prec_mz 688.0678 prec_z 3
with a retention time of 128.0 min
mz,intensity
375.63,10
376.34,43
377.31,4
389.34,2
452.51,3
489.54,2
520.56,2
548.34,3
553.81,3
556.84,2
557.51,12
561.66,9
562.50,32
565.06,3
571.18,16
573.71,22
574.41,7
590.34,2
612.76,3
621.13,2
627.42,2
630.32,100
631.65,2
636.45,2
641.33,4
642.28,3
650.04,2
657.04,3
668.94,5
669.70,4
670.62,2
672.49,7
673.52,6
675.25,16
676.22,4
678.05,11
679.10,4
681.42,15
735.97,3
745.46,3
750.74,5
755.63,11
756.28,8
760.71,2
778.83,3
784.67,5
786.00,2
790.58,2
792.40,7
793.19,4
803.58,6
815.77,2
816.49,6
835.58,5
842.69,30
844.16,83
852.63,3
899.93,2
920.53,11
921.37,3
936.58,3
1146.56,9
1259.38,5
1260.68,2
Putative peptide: (+229.16)-TLISTSADGAILQWK(+229.16)
Match confidence: good, 90%
Intensity explained: 55%; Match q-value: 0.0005; Protein match: Cilia- and flagella-associated protein 52 (CFAP52, A0A671VBU3); Protein positions: 597-611; Precursor neutral mass: 2061.182 Da; Order not shown by the fragments: T1-I3, S4-T5, S6-A10, L12-Q13
Ions assigned:
| m/z | ion |
|---|---|
| 630.32 | b11(2+) |
| 844.16 | b14(2+) |
| 376.34 | y1 |
| 562.50 | y2 |
| 573.71 | b10(2+) |
| 557.51 | b3 |
| 678.05 | b12-H2O(2+) |
| 1146.56 | b10 |
| 672.49 | y3-H2O |
| 803.58 | y4 |
| 377.31 | y1 isotope |
| 745.46 | b5 |

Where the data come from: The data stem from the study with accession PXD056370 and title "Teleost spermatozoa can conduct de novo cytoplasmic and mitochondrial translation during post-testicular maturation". Organism of origin: Sparus aurata. FACS-isolated cells or sperm lysed in SDS; FASP tryptic digestion; TMT 6-plex (whole cell) or 10-plex (nuclear) labelling; SCX or high-pH RP fractionation; nanoLC-MS/MS on LTQ-Orbitrap XL (CID/HCD) or Orbitrap Fusion Lumos (SPS-MS3). Proteolytic enzyme: trypsin. These are CID spectra. Expect fragment mass errors of up to 0.5 m/z.